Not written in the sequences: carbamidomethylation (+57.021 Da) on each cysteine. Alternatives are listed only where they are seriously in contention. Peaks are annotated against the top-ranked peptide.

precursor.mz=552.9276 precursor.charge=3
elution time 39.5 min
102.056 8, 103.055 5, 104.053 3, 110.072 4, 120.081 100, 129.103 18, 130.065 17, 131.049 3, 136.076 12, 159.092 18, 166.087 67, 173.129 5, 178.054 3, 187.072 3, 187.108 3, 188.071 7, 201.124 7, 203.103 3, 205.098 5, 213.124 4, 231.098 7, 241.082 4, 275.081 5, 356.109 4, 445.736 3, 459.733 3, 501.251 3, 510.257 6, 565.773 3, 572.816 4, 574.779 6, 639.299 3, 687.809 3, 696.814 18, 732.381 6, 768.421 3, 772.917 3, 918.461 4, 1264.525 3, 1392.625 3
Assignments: y1 +F (166.087) | b6 (732.381) | b7 +W (918.461) | b7^2+ (459.733) | b8^2+ +T (510.257) | b9^2+ +E (574.779) | b10^2+ +E (639.299) | b11 +D (1392.625) | b11^2+ (696.814) | b8-H2O^2+ (501.251) | b9-H2O^2+ (565.773) | b11-H2O^2+ (687.809) | int GE (187.072) | int TE-CO (203.103) | int TE (231.098) | immonium E (102.056) | immonium F (120.081) | immonium W (159.092)
Candidates, best first:
#1 KFRNGEWTEEDVF 0.99
Elemental formula: C75H105N19O24; Monoisotopic mass: 1655.7580 Da; Error: +1.8 ppm; Share of listed intensity explained: 68%; Bond coverage: 7 of 12; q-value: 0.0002; Measured neutral mass: 1655.761 Da

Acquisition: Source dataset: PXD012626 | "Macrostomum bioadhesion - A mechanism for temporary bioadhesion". The sample was obtained from Macrostomum lignano. The proteins underwent Lys-N digestion. Note that the data were acquired on Q Exactive with HCD fragmentation.